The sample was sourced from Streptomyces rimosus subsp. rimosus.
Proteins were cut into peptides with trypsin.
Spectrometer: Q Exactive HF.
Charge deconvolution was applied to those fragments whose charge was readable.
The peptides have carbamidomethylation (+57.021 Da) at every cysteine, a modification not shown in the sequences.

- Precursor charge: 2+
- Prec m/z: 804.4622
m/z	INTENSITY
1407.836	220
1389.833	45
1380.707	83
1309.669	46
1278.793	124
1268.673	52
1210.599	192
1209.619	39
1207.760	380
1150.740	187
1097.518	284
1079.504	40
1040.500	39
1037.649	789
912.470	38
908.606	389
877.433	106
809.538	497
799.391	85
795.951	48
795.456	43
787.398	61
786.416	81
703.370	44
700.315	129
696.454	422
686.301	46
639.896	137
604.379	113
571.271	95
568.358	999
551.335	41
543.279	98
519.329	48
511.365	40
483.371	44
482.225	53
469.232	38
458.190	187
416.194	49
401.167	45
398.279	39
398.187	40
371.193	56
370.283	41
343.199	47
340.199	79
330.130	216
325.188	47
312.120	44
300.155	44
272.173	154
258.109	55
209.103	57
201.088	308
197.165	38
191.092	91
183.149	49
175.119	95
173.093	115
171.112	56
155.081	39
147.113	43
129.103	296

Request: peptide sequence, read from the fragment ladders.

Precursor m/z 804.4622, charge 2+, neutral mass 1606.910 Da.

y ions, from the C-terminus, starting at water plus a proton (19.018):
y1 175.119: +156.101 = R
y2 272.173: +97.054 = P
y 568.358: +296.185 = residues left unassigned
y 696.454: +128.096 = K
y 809.538: +113.084 = L/I
y 908.606: +99.068 = V
y 1037.649: +129.043 = E
y 1150.740: +113.091 = L/I
y 1207.760: +57.020 = G
y 1278.793: +71.033 = A
y 1407.836: +129.043 = E
Step from the final y ion to the whole peptide (MH+): 200.08 = a mass that would fit A + E

Take a proton (1.007) as the start and read the b series from the N-terminus:
b2 201.088: +200.081 = a mass that would fit A + E
b3 330.130: +129.042 = E
b4 401.167: +71.037 = A
b5 458.190: +57.023 = G
b6 571.271: +113.081 = L/I
b7 700.315: +129.044 = E
b8 799.391: +99.076 = V
b9 912.470: +113.079 = L/I

What the steps support is (200.081 Da)EAGLEVLK(296.185 Da)PR; they leave the rest open. L is written for L/I.

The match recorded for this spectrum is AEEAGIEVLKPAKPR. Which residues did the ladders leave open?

The gap of 200.081 is AE, calculated 200.080.
The gap of 296.185 is PAK, calculated 296.185.
Peptide mass: 1606.904 Da (calculated).

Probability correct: 99%
Identified fragments:
171.112 → internal-GI
173.093 → a2
175.119 → y1
201.088 → b2
258.109 → internal-EAG
272.173 → y2
300.155 → internal-GIE
312.120 → b3-H2O
330.130 → b3
371.193 → internal-EAGI
401.167 → b4
458.190 → b5
519.329 → y9++
543.279 → a6
551.335 → y5-NH3
568.358 → y5
571.271 → b6
604.379 → y11++
639.896 → y12++
696.454 → y6
700.315 → b7
795.456 → precursor-H2O++
795.951 → precursor-NH3++
799.391 → b8
809.538 → y7
908.606 → y8
912.470 → b9
1037.649 → y9
1150.740 → y10
1207.760 → y11
1278.793 → y12
1389.833 → y13-H2O
1407.836 → y13